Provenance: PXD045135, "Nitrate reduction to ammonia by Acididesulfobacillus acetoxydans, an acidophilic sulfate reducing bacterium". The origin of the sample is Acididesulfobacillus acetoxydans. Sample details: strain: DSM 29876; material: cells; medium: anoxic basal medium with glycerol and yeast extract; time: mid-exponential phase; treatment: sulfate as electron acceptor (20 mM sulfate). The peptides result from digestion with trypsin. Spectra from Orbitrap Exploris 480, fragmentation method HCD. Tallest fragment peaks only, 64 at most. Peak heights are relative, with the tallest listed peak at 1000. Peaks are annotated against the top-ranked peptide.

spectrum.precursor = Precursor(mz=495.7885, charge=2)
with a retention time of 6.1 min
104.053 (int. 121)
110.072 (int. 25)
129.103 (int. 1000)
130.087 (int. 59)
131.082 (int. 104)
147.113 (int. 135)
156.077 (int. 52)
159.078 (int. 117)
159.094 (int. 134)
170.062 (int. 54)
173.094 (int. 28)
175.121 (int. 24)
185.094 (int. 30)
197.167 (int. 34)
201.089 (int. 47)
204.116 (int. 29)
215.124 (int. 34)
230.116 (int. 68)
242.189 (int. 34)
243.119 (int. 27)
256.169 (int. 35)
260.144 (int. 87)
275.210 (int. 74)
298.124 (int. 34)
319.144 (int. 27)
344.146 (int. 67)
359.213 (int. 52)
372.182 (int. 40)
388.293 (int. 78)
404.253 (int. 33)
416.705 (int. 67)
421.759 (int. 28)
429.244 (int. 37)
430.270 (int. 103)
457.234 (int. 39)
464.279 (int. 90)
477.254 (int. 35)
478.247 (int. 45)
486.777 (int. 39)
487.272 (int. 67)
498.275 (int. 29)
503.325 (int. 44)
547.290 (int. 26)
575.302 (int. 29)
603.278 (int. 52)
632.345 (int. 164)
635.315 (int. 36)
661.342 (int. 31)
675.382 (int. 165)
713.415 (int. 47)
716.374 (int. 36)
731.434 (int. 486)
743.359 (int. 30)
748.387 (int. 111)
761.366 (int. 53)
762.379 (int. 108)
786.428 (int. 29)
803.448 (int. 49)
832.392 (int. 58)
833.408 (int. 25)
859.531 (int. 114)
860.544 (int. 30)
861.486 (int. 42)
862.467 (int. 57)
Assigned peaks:
147.11  y1 +K
275.21  y2 +K
388.29  y3 +I
503.33  y4 +D
731.43  y6 +VE
859.53  y7 +K
430.27  y7++
260.14  b2 +MK
359.21  b3 +V
716.37  b6 +EDI
129.10  y1-H2O
130.09  y1-NH3
421.76  y7-NH3++
243.12  b2-NH3
487.27  p-NH3++
344.15  VED internal
457.23  VEDI internal
104.05  immonium M
Candidate: MKVEDIKK (firm, 99%)
PTMs: none
Theoretical neutral mass: 989.5580 Da
Matched intensity: 52%
Backbone bonds with an ion: 7 of 7
Protein: 3-hydroxybutyryl-CoA dehydrogenase (DEACI_1874, A0A8S0WY01)
Position in protein: 1-8